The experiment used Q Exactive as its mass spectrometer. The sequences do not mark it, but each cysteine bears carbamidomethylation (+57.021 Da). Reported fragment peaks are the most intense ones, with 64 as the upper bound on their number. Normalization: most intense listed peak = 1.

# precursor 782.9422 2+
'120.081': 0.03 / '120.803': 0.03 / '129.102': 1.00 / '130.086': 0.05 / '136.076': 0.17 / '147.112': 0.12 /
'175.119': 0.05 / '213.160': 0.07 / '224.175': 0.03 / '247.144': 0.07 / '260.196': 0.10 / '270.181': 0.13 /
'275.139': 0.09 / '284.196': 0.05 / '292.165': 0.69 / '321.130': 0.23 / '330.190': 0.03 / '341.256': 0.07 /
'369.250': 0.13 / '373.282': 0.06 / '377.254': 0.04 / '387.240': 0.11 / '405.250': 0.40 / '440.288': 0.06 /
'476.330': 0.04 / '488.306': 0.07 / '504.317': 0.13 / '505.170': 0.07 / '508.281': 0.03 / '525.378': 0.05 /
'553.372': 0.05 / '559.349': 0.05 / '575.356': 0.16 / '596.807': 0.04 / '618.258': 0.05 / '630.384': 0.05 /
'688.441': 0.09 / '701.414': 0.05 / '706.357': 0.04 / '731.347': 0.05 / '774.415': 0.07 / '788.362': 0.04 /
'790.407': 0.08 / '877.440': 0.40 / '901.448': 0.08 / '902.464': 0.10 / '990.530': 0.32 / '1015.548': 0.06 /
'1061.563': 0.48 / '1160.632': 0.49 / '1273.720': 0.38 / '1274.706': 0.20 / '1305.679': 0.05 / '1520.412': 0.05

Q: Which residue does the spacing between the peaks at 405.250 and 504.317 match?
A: Difference 99.067, in line with valine (V) (residue mass 99.068).

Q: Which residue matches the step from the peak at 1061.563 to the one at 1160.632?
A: For a gap of 99.069, the match is valine (V), with residue mass 99.068.

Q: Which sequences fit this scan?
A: {"YKIVAISCAADILK": "99%"}

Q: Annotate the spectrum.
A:
mz,ion
147.112,y1
260.196,y2
373.282,y3
488.306,y4
559.349,y5
630.384,y6
790.407,y7
877.440,y8
990.530,y9
1061.563,y10
1160.632,y11
1273.720,y12
701.414,y13^2+
292.165,b2
405.250,b3
504.317,b4
575.356,b5
688.441,b6
596.807,b11^2+
1305.679,b12
129.102,y1-18
130.086,y1-17
275.139,b2-17
387.240,b3-18
377.254,a3
476.330,a4
774.415,precursor-17^2+
213.160,int. IV
284.196,int. IVA
341.256,int. KIV
136.076,imm(Y)
1274.706,y12 isotope

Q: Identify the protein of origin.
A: Proteasome adapter and scaffold protein ECM29 (ECPAS, Q5VYK3), residues 1631 to 1644.

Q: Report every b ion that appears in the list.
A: b2, b3, b4, b5, b6, b11 and b12.